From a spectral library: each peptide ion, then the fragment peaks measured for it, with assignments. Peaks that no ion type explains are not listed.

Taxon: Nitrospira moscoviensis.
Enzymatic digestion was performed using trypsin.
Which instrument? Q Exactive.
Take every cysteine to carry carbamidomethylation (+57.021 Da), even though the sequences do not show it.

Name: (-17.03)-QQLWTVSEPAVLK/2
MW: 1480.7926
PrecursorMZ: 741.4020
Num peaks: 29
102.055 7 imm E
129.102 27 y1-18
130.086 8 y1-17
141.102 14 PA-28 internal
147.112 26 y1
159.091 100 imm W
169.097 22 PA internal
173.128 9 TV-28 internal
185.164 8 VL-28 internal
201.122 20 TV internal
212.103 12 a2
213.159 7 VL internal
240.096 47 b2
260.195 23 y2
268.164 41 PAV internal
272.174 8 LW-28 internal
300.169 12 LW internal
325.186 28 a3
353.180 46 b3
359.265 10 y3
385.169 6 SEPA internal
511.267 14 a4
527.352 55 y5
539.256 23 b4
622.296 10 b5-18
656.390 9 y6
743.429 32 y7
842.498 25 y8
943.537 35 y9
Conf.: 0.99

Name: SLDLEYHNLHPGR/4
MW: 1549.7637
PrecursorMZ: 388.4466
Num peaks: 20
110.071 50 imm H
112.086 7 imm R-17
136.075 14 imm Y
158.092 7 y1-17
165.098 8 y3(2+)
173.128 100 a2
175.118 48 y1
183.111 12 b2-18
201.122 76 b2
229.117 17 LD internal
232.139 11 y2
252.108 6 HN internal
301.128 10 YH internal
329.191 43 y3
415.720 23 y7(2+)
430.167 8 EYH internal
466.251 11 y4
497.256 7 y8(2+)
579.329 8 y5
693.379 23 y6
Conf.: 0.99

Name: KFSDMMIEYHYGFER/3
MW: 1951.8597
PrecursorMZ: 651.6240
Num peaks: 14
136.075 42 imm Y
175.118 66 y1
334.105 37 SDM internal
350.134 27 FSD internal
404.689 20 y6(2+)
465.146 16 SDMM internal
508.247 61 y4
671.312 100 y5
740.315 27 b6
808.371 53 y6
971.430 58 y7
1100.476 57 y8
1213.561 28 y9
1344.587 20 y10
Conf.: 0.99

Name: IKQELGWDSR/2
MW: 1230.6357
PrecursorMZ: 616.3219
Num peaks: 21
86.097 32 imm L/I
101.071 6 imm Q
159.091 7 imm W
171.110 5 LG internal
175.119 10 y1
240.097 7 QE-18 internal
242.185 16 b2
244.107 4 GW internal
258.106 25 QE internal
262.149 100 y2
353.180 13 QEL-18 internal
370.243 10 b3
371.190 20 QEL internal
377.174 10 y3
486.726 9 y8-18(2+)
559.779 14 y9(2+)
620.274 25 y5
733.359 25 y6
862.396 24 y7
972.450 7 y8-18
990.459 50 y8
Conf.: 0.99

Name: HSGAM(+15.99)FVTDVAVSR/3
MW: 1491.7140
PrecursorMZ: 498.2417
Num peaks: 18
104.053 14 imm M
110.071 100 imm H
120.080 76 imm F
143.118 17 VA-28 internal
158.091 15 y1-17
171.113 14 VA internal
175.118 47 y1
217.081 12 TD internal
225.096 18 b2
250.599 25 b5(2+)
353.154 27 b4
361.218 15 y3
432.251 31 y4
500.188 35 b5
531.319 40 y5
646.346 18 y6
647.258 26 b6
747.394 58 y7
Conf.: 0.99